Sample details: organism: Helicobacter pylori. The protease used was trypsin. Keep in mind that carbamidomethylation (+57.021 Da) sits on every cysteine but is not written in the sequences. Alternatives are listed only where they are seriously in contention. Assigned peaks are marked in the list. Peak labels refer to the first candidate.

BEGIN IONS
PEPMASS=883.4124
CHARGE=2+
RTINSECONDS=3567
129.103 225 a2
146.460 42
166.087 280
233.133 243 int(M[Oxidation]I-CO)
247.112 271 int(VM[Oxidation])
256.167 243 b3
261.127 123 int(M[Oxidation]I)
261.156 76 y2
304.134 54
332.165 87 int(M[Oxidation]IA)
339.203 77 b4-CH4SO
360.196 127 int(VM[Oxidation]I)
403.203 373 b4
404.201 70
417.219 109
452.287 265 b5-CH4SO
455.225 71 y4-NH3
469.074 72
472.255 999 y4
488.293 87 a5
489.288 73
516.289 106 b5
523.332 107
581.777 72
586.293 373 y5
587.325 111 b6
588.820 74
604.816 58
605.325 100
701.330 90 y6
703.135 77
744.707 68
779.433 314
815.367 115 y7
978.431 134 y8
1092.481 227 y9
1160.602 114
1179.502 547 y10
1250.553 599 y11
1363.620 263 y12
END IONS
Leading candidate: GVVM[Oxidation]IASNYNDNPNNK
Confidence in the match: confident
Theoretical neutral mass: 1764.8101 Da; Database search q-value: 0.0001; Protein match: CAG pathogenicity island protein 12 (cagT, Q9ZLU5); Residues: 130-145; Measured neutral mass: 1764.810 Da